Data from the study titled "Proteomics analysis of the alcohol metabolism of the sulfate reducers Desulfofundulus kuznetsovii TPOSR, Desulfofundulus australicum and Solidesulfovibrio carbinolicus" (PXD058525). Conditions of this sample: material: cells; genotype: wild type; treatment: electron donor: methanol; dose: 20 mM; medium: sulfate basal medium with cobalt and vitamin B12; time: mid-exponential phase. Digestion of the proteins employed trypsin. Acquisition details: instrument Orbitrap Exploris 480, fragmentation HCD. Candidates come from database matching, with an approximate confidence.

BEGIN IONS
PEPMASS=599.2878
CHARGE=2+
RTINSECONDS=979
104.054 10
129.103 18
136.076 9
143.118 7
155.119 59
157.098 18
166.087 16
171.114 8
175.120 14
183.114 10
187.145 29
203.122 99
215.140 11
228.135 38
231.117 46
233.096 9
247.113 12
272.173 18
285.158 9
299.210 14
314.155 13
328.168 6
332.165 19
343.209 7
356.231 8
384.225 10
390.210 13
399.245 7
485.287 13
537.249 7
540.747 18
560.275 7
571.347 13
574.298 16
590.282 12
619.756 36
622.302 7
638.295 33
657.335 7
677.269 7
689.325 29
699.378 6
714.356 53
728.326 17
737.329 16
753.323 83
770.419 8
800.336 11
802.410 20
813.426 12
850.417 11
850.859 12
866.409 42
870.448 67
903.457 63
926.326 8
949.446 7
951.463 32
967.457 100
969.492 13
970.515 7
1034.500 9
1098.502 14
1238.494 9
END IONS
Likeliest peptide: VMTLDTM[Oxidation]SQR (prob. 99%)
Precursor mass error: +6.8 ppm | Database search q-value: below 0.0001 | Residues the ladder does not order: S8-Q9
Peak annotations:
104.054  imm M
175.120  y(1)+
203.122  a(2)+
231.117  b(2)+
314.155  b(3)-H2O+
332.165  b(3)+
390.210  y(3)+
537.249  y(4)+
540.747  y(9)-H2O++
560.275  b(5)+
574.298  y(5)-CH4SO+
590.282  precursor-H2O++
638.295  y(5)+
689.325  y(6)-CH4SO+
753.323  y(6)+
802.410  y(7)-CH4SO+
866.409  y(7)+
903.457  y(8)-CH4SO+
949.446  y(8)-H2O+
967.457  y(8)+
1034.500  y(9)-CH4SO+
1098.502  y(9)+
Probable second peptide in the scan: VGAVGVGGDNPVR (2+), giving b(2)+ 157.098, b(3)+ 228.135, b(5)+ 384.225, y(4)+ 485.287, y(6)+ 657.335, y(7)+ 714.356, y(8)+ 813.426, y(9)+ 870.448